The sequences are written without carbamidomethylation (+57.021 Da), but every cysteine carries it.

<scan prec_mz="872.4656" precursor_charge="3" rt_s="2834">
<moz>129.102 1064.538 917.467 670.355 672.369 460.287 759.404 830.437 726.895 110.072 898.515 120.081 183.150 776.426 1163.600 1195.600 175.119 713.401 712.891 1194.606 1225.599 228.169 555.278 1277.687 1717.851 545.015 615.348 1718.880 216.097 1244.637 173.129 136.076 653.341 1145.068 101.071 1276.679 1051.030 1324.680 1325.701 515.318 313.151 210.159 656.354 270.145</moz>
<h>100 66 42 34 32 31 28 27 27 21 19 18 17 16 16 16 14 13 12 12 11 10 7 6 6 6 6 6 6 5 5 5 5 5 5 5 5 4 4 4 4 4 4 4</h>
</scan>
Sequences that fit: not identified
Measured neutral mass: 2614.375 Da

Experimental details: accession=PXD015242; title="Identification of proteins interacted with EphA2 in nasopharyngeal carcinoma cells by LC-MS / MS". Source organism: Homo sapiens. The sample: strain: 5-8F nasopharyngeal carcinoma cell line; material: cell lysate; health: nasopharyngeal carcinoma; extract: anti-EphA2 co-immunoprecipitate, SDS-PAGE in-gel tryptic digest. enzyme=trypsin. MS instrument: Q Exactive | fragmentation: HCD.